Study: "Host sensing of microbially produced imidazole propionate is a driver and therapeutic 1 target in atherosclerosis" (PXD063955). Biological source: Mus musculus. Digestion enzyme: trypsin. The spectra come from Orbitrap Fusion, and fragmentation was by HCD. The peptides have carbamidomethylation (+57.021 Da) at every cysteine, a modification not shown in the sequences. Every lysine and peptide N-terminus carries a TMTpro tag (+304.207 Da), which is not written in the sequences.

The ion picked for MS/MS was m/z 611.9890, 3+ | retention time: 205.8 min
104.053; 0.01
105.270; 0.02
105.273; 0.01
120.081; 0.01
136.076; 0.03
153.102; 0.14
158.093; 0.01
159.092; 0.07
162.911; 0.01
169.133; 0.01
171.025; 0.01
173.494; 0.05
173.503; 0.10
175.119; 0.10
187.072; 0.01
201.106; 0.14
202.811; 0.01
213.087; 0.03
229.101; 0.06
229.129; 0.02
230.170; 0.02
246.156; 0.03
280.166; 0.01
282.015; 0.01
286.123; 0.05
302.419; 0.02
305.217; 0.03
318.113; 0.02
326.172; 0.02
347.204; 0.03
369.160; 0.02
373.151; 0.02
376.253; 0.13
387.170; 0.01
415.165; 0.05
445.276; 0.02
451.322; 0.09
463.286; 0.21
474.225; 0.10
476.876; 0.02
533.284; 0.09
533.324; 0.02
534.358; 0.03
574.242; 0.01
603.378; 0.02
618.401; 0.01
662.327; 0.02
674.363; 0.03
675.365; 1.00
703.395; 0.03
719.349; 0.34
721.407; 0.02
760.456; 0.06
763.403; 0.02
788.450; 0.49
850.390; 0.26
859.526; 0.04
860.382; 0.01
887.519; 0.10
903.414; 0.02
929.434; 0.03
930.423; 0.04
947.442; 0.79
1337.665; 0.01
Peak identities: {"imm(M)": 104.053, "y1-NH3": 158.093, "imm(W)": 159.092, "y1": 175.119, "internal GE": 187.072, "internal PM-CO": 201.106, "internal PD": 213.087, "internal PM": 229.101, "y2-NH3": 229.129, "y2": 246.156, "internal PMG": 286.123, "cleaved tag": 305.217, "internal MGE": 318.113, "internal PDL": 326.172, "y3": 347.204, "internal GEW": 373.151, "b1": 376.253, "internal PMGE": 415.165, "b2-H2O": 445.276, "b2": 463.286, "y8++": 474.225, "y4": 533.284, "y5": 662.327, "b4": 675.365, "y6": 719.349, "a5": 760.456, "b5": 788.450, "y7": 850.390, "a6": 859.526, "b6": 887.519, "y8-H2O": 929.434, "y8-NH3": 930.423, "y8": 947.442}
Call: ASPDLVPMGEWTAR
Probability: 0.99
Other possibilities: none close
Chemical formula: C75[13C]7H129N19[15N]2O24S
Monoisotopic mass: 1832.9416 Da
Matched intensity: 84%
Protein match: AP-2 complex subunit alpha-1 (Ap2a1, P17426)
Neutral mass: 1832.945 Da